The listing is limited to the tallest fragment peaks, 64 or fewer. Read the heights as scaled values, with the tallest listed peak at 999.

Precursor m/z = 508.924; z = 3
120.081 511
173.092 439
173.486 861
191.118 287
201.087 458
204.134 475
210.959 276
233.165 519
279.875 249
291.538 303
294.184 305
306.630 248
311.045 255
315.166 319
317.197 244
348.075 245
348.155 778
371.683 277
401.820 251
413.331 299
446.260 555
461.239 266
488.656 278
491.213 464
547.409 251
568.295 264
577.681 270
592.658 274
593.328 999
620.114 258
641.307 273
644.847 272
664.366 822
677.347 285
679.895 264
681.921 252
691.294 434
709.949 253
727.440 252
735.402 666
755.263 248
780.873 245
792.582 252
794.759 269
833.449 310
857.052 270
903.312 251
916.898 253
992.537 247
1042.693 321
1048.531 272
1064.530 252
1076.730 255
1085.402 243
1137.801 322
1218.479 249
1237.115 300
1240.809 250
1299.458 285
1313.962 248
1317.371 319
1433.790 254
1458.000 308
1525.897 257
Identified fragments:
ion	m/z
imm. F	120.08
a2	173.09
b2	201.09
y2	204.13
y3-H2O	315.17
b3	348.16
y4	446.26
b4	461.24
internal-FIDD	491.21
y5	593.33
y6	664.37
b6	691.29
y7	735.40
y10	1064.53
Proposed peptide: AEFIDDVAAFLEGK, 0.99
Theoretical neutral mass: 1523.7508 Da | Bond coverage: 9 of 13 | Protein match: Prefoldin subunit 3 (CHLRE_06g261650v5, A8HXD3) | Neutral mass: 1523.750 Da

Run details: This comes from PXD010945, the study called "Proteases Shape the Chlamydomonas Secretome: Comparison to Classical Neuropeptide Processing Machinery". Organism(s): Chlamydomonas reinhardtii. Experimental condition: material: soluble secretome of mating gametes; extract: SDS-PAGE gel slice, tryptic digest. The peptides result from digestion with trypsin. MS instrument: Orbitrap Fusion.